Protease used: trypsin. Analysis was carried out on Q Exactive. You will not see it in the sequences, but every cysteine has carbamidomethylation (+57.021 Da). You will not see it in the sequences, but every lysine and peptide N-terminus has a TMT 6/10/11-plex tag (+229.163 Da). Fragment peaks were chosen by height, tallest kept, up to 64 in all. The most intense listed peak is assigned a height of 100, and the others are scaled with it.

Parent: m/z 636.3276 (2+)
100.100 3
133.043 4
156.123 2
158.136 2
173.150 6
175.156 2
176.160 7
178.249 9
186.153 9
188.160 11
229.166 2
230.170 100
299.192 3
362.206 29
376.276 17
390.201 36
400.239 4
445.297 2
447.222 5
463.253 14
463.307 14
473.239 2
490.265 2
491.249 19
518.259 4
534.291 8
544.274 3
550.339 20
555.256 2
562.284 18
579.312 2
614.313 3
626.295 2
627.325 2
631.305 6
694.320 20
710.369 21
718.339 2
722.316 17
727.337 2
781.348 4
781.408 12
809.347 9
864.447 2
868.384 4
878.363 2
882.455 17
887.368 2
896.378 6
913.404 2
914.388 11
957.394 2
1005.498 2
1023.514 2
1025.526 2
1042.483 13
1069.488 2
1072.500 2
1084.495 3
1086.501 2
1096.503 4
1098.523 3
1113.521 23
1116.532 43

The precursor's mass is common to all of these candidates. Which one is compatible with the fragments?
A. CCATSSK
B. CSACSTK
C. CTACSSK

C, namely CTACSSK.

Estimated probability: 99%
Annotated peaks:
133.043,Imm-C(cam)
230.170,whole tag
362.206,a(1)
376.276,y(1)
390.201,b(1)
445.297,y(2)-H2O
463.253,a(2)
463.307,y(2)
473.239,b(2)-H2O
491.249,b(2)
534.291,a(3)
544.274,b(3)-H2O
550.339,y(3)
562.284,b(3)
627.325,parent-H2O++
694.320,a(4)
710.369,y(4)
722.316,b(4)
781.348,a(5)
781.408,y(5)
809.347,b(5)
864.447,y(6)-H2O
868.384,a(6)
878.363,b(6)-H2O
882.455,y(6)
896.378,b(6)